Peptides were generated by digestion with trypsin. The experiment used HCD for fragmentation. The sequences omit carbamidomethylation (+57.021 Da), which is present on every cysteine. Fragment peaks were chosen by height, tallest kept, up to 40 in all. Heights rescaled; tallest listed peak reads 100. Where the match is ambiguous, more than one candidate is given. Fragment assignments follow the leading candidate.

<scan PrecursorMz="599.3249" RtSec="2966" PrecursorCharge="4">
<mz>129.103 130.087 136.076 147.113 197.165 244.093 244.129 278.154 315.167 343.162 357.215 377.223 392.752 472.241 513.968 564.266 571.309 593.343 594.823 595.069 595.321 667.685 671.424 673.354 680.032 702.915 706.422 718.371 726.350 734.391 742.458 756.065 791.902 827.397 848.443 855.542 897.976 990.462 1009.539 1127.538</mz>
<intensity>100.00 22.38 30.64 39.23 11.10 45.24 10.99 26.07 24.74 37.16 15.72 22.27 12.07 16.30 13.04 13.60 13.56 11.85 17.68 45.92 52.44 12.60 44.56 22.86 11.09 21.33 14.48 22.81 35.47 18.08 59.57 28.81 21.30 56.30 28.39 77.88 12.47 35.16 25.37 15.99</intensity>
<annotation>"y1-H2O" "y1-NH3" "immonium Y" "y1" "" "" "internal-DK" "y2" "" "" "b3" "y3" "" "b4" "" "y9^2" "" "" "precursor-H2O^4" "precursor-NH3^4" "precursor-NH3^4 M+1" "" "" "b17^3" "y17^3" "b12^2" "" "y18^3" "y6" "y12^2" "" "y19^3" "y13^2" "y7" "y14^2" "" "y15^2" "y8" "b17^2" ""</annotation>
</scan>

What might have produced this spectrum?
KLDDKVLDKIVHYTSFDVMK (confidence 99%)

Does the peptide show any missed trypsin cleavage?
The peptide has 3, after K1, K5 and K9.

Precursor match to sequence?
Computed m/z 599.3239, giving +1.7 ppm error.